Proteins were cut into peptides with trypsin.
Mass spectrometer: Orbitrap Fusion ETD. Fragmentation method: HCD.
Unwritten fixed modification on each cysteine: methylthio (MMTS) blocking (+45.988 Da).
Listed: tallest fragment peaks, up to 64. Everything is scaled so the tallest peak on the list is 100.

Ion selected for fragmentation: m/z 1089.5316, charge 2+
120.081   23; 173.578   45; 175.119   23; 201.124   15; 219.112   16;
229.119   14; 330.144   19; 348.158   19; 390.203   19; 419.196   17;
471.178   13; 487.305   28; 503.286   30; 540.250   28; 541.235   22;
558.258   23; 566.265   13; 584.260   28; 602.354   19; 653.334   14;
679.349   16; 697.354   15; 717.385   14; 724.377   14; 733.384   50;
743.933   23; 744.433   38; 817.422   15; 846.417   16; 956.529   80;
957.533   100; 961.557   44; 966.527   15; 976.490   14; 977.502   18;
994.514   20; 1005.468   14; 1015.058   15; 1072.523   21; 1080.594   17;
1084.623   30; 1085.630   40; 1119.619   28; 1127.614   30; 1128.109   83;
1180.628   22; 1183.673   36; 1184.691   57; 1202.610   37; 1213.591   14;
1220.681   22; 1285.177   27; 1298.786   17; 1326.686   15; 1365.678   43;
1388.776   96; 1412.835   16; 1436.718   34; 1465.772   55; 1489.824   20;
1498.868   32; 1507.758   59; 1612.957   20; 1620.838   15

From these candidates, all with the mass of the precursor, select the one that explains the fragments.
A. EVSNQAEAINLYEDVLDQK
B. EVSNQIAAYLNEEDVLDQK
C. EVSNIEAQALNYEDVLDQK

B, EVSNQIAAYLNEEDVLDQK. The counts of b and y ions that match are 8 for A, 12 for B and 6 for C.

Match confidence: confident
What each peak is: y3 at 390.203 | y4 at 503.286 | y5 at 602.354 | y6 at 717.385 | y7 at 846.417 | y10 at 1202.610 | y11 at 1365.678 | y12 at 1436.718 | y13 at 1507.758 | y14 at 1620.838 | b2 at 229.119 | b5 at 558.258 | b9 at 976.490 | b5-18 at 540.250 | b5-17 at 541.235 | b6-18 at 653.334 | b7-18 at 724.377 | b10-17 at 1072.523 | a2 at 201.124 | internal SNQ at 330.144
Probably mixed in: AFEAFLSNIVKPVASDIQAR, 2+, precursor 1088.59. Ions: y1 at 175.119 | b3 at 348.158 | b4 at 419.196 | y4 at 487.305 | b5 at 566.265 | b6 at 679.349 | y9 at 956.529 | y10 at 1084.623 | b11 at 1220.681